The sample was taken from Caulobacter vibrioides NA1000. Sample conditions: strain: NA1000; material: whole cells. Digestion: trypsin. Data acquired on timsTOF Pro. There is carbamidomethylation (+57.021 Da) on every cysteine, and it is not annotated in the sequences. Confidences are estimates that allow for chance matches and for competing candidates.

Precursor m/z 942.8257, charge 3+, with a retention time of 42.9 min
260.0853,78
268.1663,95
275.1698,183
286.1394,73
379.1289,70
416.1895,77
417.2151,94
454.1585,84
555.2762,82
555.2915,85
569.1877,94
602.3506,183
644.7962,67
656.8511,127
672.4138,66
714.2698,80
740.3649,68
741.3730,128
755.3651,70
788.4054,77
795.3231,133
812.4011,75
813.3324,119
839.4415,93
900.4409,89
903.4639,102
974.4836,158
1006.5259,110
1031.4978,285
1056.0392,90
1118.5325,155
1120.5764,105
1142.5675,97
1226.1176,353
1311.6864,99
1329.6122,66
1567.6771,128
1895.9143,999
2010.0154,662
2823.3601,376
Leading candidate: INAAGTTVNLADLGIVNASGADDAEVVAGK
Conf.: low
Not ruled out: n/a
Measured neutral mass: 2825.455 Da
Interpreted peaks: 1031.4978 is y11 | 275.1698 is y3 | 602.3506 is y6 | 974.4836 is y10 | 1118.5325 is y12 | 1311.6864 is b14 | 788.4054 is y8